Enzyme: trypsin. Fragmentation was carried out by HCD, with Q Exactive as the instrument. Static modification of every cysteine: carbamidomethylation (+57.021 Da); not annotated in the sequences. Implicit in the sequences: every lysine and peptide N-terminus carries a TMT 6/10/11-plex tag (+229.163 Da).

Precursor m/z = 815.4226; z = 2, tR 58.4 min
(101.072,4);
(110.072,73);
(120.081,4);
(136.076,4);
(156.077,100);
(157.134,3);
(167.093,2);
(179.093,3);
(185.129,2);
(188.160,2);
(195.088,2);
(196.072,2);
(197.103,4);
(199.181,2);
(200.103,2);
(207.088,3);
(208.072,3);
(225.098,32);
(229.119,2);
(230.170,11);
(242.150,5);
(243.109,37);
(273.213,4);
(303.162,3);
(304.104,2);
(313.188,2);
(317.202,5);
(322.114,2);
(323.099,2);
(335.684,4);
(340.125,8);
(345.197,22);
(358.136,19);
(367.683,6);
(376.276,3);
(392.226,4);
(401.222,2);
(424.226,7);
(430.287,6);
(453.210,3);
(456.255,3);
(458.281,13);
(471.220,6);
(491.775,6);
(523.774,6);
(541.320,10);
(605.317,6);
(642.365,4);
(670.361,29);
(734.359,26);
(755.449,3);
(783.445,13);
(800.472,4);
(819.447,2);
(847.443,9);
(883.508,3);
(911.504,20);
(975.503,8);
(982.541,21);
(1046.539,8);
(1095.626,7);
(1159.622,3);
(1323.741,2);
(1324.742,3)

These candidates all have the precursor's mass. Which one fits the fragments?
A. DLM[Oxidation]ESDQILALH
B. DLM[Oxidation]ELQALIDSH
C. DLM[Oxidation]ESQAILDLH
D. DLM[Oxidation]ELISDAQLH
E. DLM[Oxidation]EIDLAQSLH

B, i.e. DLM[Oxidation]ELQALIDSH. Totals of matched b and y ions: 5 for A, 12 for B, 5 for C, 6 for D and 6 for E.

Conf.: very high
Explained peaks:
156.077	y1
243.109	y2
358.136	y3
471.220	y4
345.197	b1
458.281	b2
605.317	b3
734.359	b4
847.443	b5
975.503	b6
1046.539	b7
1159.622	b8
225.098	y2-18
340.125	y3-18
453.210	y4-18
541.320	b3-64
670.361	b4-64
783.445	b5-64
911.504	b6-64
982.541	b7-64
1095.626	b8-64
1323.741	b10-64
317.202	a1
430.287	a2
819.447	a5
157.134	AL-28 internal
185.129	AL internal
200.103	QA internal
229.119	ID internal
242.150	LQ internal
313.188	LQA internal
101.072	Q immonium
110.072	H immonium
230.170	tag ion
1324.742	b10-64+i